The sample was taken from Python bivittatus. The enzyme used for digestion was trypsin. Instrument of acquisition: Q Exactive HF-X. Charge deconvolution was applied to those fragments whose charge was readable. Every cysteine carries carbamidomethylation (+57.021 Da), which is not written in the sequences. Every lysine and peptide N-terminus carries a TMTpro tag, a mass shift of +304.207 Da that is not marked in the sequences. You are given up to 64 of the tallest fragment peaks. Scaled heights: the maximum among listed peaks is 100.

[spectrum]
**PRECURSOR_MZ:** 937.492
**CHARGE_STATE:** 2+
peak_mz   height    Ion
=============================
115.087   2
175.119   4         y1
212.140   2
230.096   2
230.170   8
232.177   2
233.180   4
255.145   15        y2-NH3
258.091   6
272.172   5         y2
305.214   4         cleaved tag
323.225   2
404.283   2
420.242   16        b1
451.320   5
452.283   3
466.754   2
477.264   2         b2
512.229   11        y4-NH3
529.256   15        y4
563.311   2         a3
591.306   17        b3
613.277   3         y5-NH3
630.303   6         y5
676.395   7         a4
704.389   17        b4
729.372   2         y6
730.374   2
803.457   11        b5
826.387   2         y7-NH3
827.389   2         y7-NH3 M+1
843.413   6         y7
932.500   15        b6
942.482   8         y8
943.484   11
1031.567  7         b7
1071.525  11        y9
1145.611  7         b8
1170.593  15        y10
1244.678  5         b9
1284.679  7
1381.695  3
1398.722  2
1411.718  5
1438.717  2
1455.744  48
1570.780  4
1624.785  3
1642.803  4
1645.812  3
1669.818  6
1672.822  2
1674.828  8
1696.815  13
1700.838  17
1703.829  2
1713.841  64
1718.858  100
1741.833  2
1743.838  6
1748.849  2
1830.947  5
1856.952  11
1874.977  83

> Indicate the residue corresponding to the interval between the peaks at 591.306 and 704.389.
The gap is 113.083, which matches leucine or isoleucine (L/I), residue mass 113.084.

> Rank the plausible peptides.
DGNIVEVNVTPCPR (prob. 99%)

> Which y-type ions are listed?
y1, y2, y4, y5, y6, y7, y8, y9 and y10.